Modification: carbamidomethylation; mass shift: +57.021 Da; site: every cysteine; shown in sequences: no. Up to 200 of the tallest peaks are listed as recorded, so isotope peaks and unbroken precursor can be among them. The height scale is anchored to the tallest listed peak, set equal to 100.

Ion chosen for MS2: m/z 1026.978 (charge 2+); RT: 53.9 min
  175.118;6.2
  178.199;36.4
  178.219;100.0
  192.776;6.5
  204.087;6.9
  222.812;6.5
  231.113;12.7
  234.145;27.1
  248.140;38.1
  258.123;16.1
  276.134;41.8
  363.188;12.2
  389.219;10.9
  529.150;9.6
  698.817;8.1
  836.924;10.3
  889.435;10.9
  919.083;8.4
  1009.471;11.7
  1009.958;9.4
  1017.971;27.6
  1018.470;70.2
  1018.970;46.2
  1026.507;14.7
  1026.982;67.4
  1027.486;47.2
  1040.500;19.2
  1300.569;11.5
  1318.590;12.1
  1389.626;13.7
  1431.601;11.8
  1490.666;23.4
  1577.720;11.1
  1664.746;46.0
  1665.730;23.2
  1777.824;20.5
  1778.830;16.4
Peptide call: QFISSTAYN[Deamidated]REGSTFESK
Est. probability: 98%
Modifications: deamidation on N9
Molecular formula: C89H133N23O33
Theoretical neutral mass: 2051.9436 Da
Matched intensity: 66%
Cleavages seen: 9 of 17
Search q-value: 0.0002
Precursor neutral mass: 2051.941 Da
Assigned peaks:
ion	m/z
y2	234.145
a2	248.140
b2-H2O	258.123
b2	276.134
y3	363.188
b3	389.219
precursor-H2O++	1017.971
precursor-NH3++	1018.470
precursor-NH3++ isotope	1018.970
precursor++	1026.982
precursor++ isotope	1027.486
y9	1040.500
y11-H2O	1300.569
y11	1318.590
y12	1389.626
y13	1490.666
y14	1577.720
y15	1664.746
y16	1777.824
y16 isotope	1778.830

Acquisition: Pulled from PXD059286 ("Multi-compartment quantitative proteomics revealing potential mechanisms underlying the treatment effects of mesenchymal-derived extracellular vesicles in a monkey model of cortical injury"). Derived from Macaca mulatta. Sample details: material: depleted plasma; health: cortical injury of primary motor cortex; time: 14 days after injury (before second infusion). Protein cleavage by trypsin. The measurements used Orbitrap Fusion Lumos as the mass spectrometer and HCD for fragmentation.